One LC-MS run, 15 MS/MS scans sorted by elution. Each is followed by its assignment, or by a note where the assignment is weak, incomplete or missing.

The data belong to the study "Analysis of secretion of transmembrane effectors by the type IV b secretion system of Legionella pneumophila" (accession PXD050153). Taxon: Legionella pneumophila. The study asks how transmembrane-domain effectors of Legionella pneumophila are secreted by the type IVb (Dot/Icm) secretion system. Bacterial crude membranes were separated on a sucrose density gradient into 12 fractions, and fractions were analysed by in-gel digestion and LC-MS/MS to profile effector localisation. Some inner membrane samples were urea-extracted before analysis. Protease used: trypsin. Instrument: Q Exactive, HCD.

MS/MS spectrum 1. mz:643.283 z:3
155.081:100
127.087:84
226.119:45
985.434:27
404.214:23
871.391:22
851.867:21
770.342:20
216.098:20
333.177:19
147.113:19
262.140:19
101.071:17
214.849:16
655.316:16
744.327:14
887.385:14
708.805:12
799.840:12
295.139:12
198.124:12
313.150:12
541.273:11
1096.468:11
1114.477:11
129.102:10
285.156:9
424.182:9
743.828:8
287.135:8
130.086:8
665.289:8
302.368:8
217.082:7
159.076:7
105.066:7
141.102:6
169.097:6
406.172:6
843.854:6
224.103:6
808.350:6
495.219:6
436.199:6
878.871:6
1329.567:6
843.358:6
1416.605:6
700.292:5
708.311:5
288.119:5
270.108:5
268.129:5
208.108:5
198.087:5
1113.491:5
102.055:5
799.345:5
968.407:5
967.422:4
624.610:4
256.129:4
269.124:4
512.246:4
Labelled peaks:
147.11 y1 +K
262.14 y2 +D
333.18 y3 +A
404.21 y4 +A
541.27 y5 +H
655.32 y6 +N
770.34 y7 +D
871.39 y8 +T
436.20 y8 2+
985.43 y9 +N
1113.49 y10 +Q
1329.57 y12 +SQ(deam)
665.29 y12 2+
1416.61 y13 +S
708.81 y13 2+
744.33 y14 2+ +A
808.35 y15 2+ +Q
851.87 y16 2+ +S
887.39 y17 2+ +A
155.08 b2 +GP
226.12 b3 +A
313.15 b4 +S
512.25 b6 +QA
129.10 y1-H2O
130.09 y1-NH3
967.42 y9-H2O
968.41 y9-NH3
1096.47 y10-NH3
700.29 y13-NH3 2+
799.35 y15-H2O 2+
799.84 y15-NH3 2+
843.36 y16-NH3 2+
878.87 y17-NH3 2+
208.11 b3-H2O
295.14 b4-H2O
424.18 b5-NH3
495.22 b6-NH3
127.09 a2
198.12 a3
285.16 a4
141.10 PA-CO internal
159.08 AS internal
169.10 PA internal
198.09 SQ-H2O internal
216.10 SQ internal
217.08 SQ(deam) internal
256.13 PAS internal
269.12 ASQ-H2O internal
287.14 ASQ internal
101.07 imm. Q
843.85 y16-NH3 2+ isotope
Likeliest peptide: GPASQASSQ(deam)QNTDNHAADK
Estimated confidence: tentative
Other contenders: GPASQASSQQ(deam)NTDNHAADK, doubtful
These differ only in where the modification sits.
Precursor neutral mass: 1926.827 Da

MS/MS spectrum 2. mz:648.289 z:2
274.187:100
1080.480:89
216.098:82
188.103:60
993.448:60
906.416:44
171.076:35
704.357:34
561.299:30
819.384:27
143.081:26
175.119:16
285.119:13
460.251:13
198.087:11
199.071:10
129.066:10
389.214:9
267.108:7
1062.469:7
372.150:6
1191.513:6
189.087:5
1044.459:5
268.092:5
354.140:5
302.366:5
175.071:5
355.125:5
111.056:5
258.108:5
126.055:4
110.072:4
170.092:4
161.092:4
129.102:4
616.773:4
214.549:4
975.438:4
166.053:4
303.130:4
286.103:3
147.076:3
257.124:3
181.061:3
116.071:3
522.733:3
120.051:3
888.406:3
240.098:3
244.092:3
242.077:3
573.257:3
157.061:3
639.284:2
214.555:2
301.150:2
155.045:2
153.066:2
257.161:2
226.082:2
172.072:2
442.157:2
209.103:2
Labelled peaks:
175.12 y1 +R
274.19 y2 +V
389.21 y3 +D
460.25 y4 +A
561.30 y5 +T
704.36 y6 +E(me)
819.38 y7 +D
906.42 y8 +S
993.45 y9 +S
1080.48 y10 +S
216.10 b2 +NT
303.13 b3 +S
257.16 y2-NH3
888.41 y8-H2O
975.44 y9-H2O
1062.47 y10-H2O
198.09 b2-H2O
199.07 b2-NH3
285.12 b3-H2O
286.10 b3-NH3
372.15 b4-H2O
188.10 a2
639.28 precursor-H2O 2+
147.08 SS-CO internal
157.06 SS-H2O internal
161.09 TS-CO internal
171.08 TS-H2O internal
175.07 SS internal
189.09 TS internal
Likeliest peptide: NTSSSDE(me)TADVR
Estimated confidence: fairly confident
Modified residues: methylation on E7; Theoretical neutral mass: 1294.5637 Da; Precursor neutral mass: 1294.563 Da

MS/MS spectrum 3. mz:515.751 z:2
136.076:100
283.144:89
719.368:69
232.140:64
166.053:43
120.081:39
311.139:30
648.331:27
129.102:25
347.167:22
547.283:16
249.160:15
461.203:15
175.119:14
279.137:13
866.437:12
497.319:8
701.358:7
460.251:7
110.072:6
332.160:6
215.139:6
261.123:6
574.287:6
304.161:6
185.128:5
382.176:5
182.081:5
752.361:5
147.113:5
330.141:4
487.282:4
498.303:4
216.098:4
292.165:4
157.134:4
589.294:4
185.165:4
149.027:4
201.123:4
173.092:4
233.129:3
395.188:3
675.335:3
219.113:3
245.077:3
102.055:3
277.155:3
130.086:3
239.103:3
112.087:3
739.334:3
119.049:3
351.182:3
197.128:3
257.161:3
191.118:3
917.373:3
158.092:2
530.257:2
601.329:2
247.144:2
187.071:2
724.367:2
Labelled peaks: no assignments
Likeliest peptide: no reliable match
Precursor neutral mass: 1029.487 Da

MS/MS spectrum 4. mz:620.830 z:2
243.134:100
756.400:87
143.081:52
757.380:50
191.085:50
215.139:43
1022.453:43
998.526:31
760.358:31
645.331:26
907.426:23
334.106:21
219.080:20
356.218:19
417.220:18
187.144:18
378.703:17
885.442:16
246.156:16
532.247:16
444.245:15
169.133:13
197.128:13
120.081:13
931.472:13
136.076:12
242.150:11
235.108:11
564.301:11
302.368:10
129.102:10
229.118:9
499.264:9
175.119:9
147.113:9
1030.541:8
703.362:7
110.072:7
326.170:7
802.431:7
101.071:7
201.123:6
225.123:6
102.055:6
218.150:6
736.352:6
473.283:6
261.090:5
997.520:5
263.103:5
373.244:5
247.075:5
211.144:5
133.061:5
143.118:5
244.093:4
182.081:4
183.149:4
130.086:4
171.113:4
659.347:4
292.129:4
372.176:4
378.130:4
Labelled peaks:
175.12 y1 +R
246.16 y2 +A
473.28 y4 +LN
659.35 y6 +GE
756.40 y7 +P
378.70 y7 2+
885.44 y8 +Q(deam)
998.53 y9 +L
243.13 b2 +IE
356.22 b3 +L
225.12 b2-H2O
564.30 b5-H2O
215.14 a2
372.18 ELQ(deam) internal
102.06 imm. E
Likeliest peptide: IELQ(deam)PGELNAR
Estimated confidence: confident
Modified residues: deamidation on Q4; Theoretical neutral mass: 1239.6459 Da; Taxon: Legionella pneumophila; Precursor neutral mass: 1239.645 Da

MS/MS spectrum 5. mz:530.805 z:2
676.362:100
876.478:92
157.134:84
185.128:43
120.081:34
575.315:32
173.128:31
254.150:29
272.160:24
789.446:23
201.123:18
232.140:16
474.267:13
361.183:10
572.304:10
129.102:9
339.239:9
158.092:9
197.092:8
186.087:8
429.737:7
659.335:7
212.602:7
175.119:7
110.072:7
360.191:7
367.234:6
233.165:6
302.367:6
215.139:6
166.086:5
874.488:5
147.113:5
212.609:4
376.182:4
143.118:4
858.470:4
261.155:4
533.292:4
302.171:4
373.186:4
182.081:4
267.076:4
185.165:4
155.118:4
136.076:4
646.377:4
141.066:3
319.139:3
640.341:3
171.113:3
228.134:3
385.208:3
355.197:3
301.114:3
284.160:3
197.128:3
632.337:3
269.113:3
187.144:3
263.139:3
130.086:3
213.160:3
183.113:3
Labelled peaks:
175.12 y1 +R
232.14 y2 +G
361.18 y3 +E
474.27 y4 +I
575.32 y5 +T
676.36 y6 +T
789.45 y7 +I
876.48 y8 +S
185.13 b2 +AL
272.16 b3 +S
158.09 y1-NH3
659.34 y6-NH3
858.47 y8-H2O
429.74 y8-H2O 2+
254.15 b3-H2O
367.23 b4-H2O
157.13 a2
173.13 LS-CO internal
183.11 LS-H2O internal
187.14 IT-CO internal
197.13 IT-H2O internal
201.12 LS internal
215.14 IT internal
284.16 SIT-H2O internal
302.17 SIT internal
Likeliest peptide: ALSITTIEGR
Estimated confidence: confident
Modified residues: none; Theoretical neutral mass: 1059.5924 Da; Precursor neutral mass: 1059.595 Da

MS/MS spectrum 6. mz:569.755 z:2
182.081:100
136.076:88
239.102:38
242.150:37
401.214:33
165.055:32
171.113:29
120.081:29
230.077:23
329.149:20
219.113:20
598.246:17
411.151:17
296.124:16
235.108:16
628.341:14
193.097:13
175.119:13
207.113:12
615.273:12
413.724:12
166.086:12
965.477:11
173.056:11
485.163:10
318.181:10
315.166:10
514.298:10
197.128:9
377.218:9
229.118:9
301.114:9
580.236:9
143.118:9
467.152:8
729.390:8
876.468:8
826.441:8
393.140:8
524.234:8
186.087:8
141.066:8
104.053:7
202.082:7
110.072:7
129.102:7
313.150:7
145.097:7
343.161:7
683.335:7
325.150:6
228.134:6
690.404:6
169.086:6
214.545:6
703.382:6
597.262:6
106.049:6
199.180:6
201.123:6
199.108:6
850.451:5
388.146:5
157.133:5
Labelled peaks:
182.08 y1 +Y
239.10 y2 +G
296.12 y3 +G
411.15 y4 +D
524.23 y5 +I
186.09 b3 +GGA
301.11 b4 +D
388.15 b5 +S
615.27 b7 +NL
393.14 y4-H2O
485.16 b6-NH3
597.26 b7-H2O
598.25 b7-NH3
230.08 DGG internal
315.17 SNL internal
343.16 IDGG internal
136.08 imm. Y
Likeliest peptide: GGADSNLIDGGY
Estimated confidence: confident
Modified residues: none; Theoretical neutral mass: 1137.4938 Da; Taxon: Legionella pneumophila; Precursor neutral mass: 1137.495 Da

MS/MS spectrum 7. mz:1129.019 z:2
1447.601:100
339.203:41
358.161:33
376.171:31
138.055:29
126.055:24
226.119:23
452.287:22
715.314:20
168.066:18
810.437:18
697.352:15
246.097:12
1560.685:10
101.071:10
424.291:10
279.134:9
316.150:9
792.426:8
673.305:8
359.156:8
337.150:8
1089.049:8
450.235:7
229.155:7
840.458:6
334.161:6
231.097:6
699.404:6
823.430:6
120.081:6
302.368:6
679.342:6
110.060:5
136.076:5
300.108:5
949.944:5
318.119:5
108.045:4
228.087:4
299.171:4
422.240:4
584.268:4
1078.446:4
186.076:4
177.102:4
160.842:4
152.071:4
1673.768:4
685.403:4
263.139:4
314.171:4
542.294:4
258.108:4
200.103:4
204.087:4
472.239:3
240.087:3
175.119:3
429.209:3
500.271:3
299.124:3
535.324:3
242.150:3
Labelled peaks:
175.12 y1 +R
1078.45 y8
1447.60 y11 +PEE(me)
1560.69 y12 +I
1673.77 y13 +L
949.94 y15 2+ +PQ
231.10 b2 +TE
359.16 b3 +Q
584.27 b5 +PQ
697.35 b6 +L
810.44 b7 +I
679.34 b6-H2O
792.43 b7-H2O
339.20 PQL internal
452.29 PQLI internal
101.07 imm. Q
Likeliest peptide: TEQPQLIPEE(me)EEC(cam)ELNER
Estimated confidence: doubtful
Other contenders: TEQPQLIPE(me)EEEC(cam)ELNER, doubtful
These differ only in where the modification sits.
Precursor neutral mass: 2256.023 Da

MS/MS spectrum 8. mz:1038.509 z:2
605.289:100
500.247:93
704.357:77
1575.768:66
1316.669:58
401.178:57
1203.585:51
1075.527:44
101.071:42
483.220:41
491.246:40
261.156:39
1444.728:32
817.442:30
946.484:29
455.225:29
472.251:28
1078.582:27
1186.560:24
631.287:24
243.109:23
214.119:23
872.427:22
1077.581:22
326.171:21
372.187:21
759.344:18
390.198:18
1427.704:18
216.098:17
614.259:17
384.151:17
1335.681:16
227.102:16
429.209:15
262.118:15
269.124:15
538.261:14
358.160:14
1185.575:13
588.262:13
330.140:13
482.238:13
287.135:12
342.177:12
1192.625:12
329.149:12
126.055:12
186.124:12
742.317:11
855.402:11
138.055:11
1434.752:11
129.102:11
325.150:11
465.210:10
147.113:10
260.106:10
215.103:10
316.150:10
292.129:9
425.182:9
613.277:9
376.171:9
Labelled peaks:
147.11 y1 +K
261.16 y2 +N
390.20 y3 +E
491.25 y4 +T
605.29 y5 +N
704.36 y6 +V
817.44 y7 +I
946.48 y8 +E
1075.53 y9 +E
538.26 y9 2+
1203.59 y10 +Q
1316.67 y11 +L
1444.73 y12 +Q
1575.77 y13 +M
287.14 b3 +ASQ
401.18 b4 +N
500.25 b5 +V
631.29 b6 +M
759.34 b7 +Q
872.43 b8 +L
129.10 y1-H2O
372.19 y3-H2O
588.26 y5-NH3
1185.58 y10-H2O
1186.56 y10-NH3
1427.70 y12-NH3
269.12 b3-H2O
384.15 b4-NH3
482.24 b5-H2O
483.22 b5-NH3
613.28 b6-H2O
614.26 b6-NH3
742.32 b7-NH3
855.40 b8-NH3
472.25 a5
186.12 NV-CO internal
214.12 NV internal
216.10 SQ internal
243.11 QN internal
260.11 MQ internal
330.14 SQN internal
342.18 QNV internal
429.21 SQNV internal
101.07 imm. Q
Likeliest peptide: ASQNVMQLQEEIVNTENK selected as M+1
Estimated confidence: confident
Modified residues: none; Theoretical neutral mass: 2074.0001 Da; Precursor neutral mass: 2075.003 Da (M+1 peak)

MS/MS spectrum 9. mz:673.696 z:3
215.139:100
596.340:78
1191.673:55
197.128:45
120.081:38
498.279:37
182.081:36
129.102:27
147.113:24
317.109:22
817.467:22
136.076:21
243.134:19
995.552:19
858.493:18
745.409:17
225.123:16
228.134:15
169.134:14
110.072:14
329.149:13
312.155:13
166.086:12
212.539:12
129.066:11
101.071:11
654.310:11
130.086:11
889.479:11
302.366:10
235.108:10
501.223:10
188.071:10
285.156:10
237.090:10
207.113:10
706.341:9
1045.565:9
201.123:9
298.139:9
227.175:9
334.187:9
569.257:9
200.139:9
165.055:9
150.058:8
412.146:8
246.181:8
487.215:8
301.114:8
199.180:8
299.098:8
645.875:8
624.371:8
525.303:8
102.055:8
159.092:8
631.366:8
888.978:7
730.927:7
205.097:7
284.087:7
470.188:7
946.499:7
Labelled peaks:
147.11 y1 +K
246.18 y2 +V
631.37 y5 +IEE(me)
745.41 y6 +N
858.49 y7 +L
995.55 y8 +H
498.28 y8 2+
1191.67 y10 +PV
596.34 y10 2+
645.88 y11 2+ +V
730.93 y13 2+ +LG
888.98 y16 2+ +SDN
243.13 b2 +EI
129.10 y1-H2O
130.09 y1-NH3
225.12 b2-H2O
312.16 b3-H2O
654.31 b6-H2O
102.06 a1
215.14 a2
169.13 VP-CO internal
197.13 VP internal
200.14 NL-CO internal
201.12 IS internal
228.13 NL internal
285.16 NLG internal
299.10 SDN-H2O internal
317.11 SDN internal
334.19 PVH internal
110.07 imm. H
889.48 y16 2+ isotope
Likeliest peptide: EISDNLGVPVHLNIEE(me)VK
Estimated confidence: tentative
Other contenders: EISDNLGVPVHLNIE(me)EVK, tentative
These differ only in where the modification sits.
Taxon: Legionella pneumophila; Precursor neutral mass: 2018.066 Da

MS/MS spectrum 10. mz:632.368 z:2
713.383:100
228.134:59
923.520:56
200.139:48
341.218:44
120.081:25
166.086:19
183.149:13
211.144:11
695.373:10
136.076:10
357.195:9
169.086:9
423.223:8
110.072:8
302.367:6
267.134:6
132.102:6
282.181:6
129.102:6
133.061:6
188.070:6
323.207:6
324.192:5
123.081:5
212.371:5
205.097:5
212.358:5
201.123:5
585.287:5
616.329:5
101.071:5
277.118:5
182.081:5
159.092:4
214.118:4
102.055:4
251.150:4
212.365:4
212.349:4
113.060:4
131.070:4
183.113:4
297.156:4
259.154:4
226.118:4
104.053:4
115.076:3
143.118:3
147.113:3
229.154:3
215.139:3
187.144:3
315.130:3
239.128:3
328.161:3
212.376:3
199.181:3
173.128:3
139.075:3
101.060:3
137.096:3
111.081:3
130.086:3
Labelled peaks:
147.11 y1 +K
616.33 y6
713.38 y7 +P
357.20 y7 2+
923.52 y9 +PI
228.13 b2 +NL
341.22 b3 +I
129.10 y1-H2O
130.09 y1-NH3
695.37 y7-H2O
323.21 b3-H2O
324.19 b3-NH3
200.14 a2
183.15 IP-CO internal
211.14 IP internal
423.22 PPLD internal
Likeliest peptide: NLIPIPPLDGSK
Estimated confidence: leaning
Precursor neutral mass: 1262.721 Da

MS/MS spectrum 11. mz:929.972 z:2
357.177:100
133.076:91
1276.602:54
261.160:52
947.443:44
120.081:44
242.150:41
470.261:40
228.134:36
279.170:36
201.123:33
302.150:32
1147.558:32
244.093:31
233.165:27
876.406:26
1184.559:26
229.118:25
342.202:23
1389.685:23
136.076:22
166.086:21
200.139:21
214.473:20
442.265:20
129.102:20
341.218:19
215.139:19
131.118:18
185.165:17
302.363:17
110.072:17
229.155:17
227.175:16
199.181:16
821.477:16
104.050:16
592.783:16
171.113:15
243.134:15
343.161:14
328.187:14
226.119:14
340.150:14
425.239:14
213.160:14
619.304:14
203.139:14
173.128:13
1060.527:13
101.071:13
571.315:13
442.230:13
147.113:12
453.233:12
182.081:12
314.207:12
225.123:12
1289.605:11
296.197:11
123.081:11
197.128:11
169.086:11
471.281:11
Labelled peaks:
147.11 y1 +K
619.30 y5
876.41 y7 +NE(me)
947.44 y8 +A
1060.53 y9 +I
1147.56 y10 +S
1276.60 y11 +E
1389.69 y12 +I
242.15 b2 +LQ
357.18 b3 +D
470.26 b4 +L
129.10 y1-H2O
225.12 b2-NH3
340.15 b3-NH3
453.23 b4-NH3
442.27 a4
342.20 DLI internal
442.23 IANE(me) internal
101.07 imm. Q
Likeliest peptide: LQDLIESIANE(me)NQTEK
Estimated confidence: fairly confident
Modified residues: methylation on E11; Theoretical neutral mass: 1857.9320 Da; Precursor neutral mass: 1857.929 Da

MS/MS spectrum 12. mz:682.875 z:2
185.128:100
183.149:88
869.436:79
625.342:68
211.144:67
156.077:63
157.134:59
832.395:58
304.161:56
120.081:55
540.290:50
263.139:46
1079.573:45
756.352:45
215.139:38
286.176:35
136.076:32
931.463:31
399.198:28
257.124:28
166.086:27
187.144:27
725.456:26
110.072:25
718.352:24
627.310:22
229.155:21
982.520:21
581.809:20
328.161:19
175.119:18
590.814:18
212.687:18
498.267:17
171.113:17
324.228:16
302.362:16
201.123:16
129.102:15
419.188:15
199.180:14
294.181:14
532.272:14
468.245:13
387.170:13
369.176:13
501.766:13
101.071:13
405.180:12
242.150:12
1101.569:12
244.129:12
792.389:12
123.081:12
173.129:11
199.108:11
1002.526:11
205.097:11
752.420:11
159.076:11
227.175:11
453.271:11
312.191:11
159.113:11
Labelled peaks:
156.08 y1 +H
257.12 y2 +T
328.16 y3 +A
399.20 y4 +A
498.27 y5 +V
627.31 y6 +E
756.35 y7 +E
869.44 y8 +L
982.52 y9 +I
1079.57 y10 +P
540.29 y10 2+
590.81 y11 2+ +T
185.13 b2 +AL
286.18 b3 +T
581.81 y11-H2O 2+
157.13 a2
242.15 VAA internal
244.13 AAT internal
294.18 LTP-H2O internal
312.19 LTP internal
324.23 PIL internal
453.27 PILE internal
110.07 imm. H
Likeliest peptide: ALTPILEEVAATH
Estimated confidence: confident
Modified residues: none; Theoretical neutral mass: 1363.7347 Da; Taxon: Legionella pneumophila; Precursor neutral mass: 1363.735 Da

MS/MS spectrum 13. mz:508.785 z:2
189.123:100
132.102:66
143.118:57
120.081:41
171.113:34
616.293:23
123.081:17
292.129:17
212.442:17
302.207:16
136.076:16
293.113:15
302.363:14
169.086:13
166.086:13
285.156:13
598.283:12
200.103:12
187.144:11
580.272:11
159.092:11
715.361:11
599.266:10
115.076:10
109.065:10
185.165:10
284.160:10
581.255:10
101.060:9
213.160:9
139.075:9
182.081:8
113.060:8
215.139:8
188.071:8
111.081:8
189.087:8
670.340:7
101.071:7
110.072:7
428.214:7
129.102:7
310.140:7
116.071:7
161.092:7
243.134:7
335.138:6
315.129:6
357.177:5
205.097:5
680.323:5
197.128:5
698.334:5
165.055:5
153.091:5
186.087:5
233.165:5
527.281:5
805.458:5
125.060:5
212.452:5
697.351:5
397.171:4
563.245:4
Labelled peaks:
132.10 y1 +L
189.12 y2 +G
302.21 y3 +I
189.09 b2 +ST
616.29 b6
715.36 b7 +V
171.11 y2-H2O
284.16 b3-H2O
598.28 b6-H2O
599.27 b6-NH3
697.35 b7-H2O
698.33 b7-NH3
161.09 a2
285.16 NAV internal
315.13 ENA internal
357.18 LEN internal
428.21 LENA internal
Likeliest peptide: STLENAVIGL
Estimated confidence: confident
Modified residues: none; Theoretical neutral mass: 1015.5550 Da; Precursor neutral mass: 1015.555 Da

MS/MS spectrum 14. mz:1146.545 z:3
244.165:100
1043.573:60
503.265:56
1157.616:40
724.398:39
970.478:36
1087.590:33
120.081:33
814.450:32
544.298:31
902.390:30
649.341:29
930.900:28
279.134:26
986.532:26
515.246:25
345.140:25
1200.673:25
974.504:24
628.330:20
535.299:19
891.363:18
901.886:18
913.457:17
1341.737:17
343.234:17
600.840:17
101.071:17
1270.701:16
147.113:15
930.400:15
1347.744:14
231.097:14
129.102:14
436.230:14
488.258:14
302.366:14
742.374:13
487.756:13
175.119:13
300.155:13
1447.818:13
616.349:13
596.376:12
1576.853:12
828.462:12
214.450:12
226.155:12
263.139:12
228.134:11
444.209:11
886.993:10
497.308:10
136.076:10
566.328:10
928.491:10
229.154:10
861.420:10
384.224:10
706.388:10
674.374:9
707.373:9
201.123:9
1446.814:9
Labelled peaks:
147.11 y1 +K
244.17 y2 +P
343.23 y3 +V
503.27 y4 +C(cam)
616.35 y5 +I
814.45 y7 +PT
928.49 y8 +N
436.23 b4
535.30 b5 +V
649.34 b6 +N
861.42 b8 +PD
974.50 b9 +L
487.76 b9 2+
1087.59 b10 +L
544.30 b10 2+
1200.67 b11 +L
600.84 b11 2+
1347.74 b12 +F
674.37 b12 2+
1446.81 b13 +V
129.10 y1-H2O
226.16 y2-H2O
228.13 QV internal
101.07 imm. Q
120.08 imm. F
488.26 b9 2+ isotope
1447.82 b13 isotope
Likeliest peptide: AVHQVNPDLLLFVEGPGGGN(deam)DDM(ox)DNPTIC(cam)VPK selected as M+2
Estimated confidence: tentative
Other contenders: AVHQVNPDLLLFVEGPGGGNDDM(ox)DNPTIC(cam)VPK selected as M+3, doubtful
The 1 Da shift has two readings: isotope or deamidation.
Precursor neutral mass: 3436.613 Da (M+2 peak)

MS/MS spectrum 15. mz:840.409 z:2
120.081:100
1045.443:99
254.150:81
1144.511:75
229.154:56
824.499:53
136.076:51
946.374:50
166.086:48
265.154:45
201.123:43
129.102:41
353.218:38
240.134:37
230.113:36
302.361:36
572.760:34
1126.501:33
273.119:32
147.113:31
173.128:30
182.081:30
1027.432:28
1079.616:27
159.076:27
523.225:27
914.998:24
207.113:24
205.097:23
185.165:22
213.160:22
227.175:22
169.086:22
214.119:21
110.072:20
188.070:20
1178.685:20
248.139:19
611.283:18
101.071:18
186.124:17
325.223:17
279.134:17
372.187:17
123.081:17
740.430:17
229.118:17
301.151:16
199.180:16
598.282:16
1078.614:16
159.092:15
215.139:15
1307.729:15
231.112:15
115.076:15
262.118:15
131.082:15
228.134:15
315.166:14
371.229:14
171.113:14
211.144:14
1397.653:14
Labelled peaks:
166.09 y1 +F
265.15 y2 +V
159.08 b2 +TG
230.11 b3 +A
301.15 b4 +A
946.37 b10
1045.44 b11 +V
1144.51 b12 +V
1027.43 b11-H2O
1126.50 b12-H2O
1397.65 b15-H2O
131.08 a2
371.23 VLGT internal
120.08 imm. F
Likeliest peptide: TGAATENGDEVVLGTVF
Estimated confidence: confident
Modified residues: none; Theoretical neutral mass: 1678.8050 Da; Precursor neutral mass: 1678.803 Da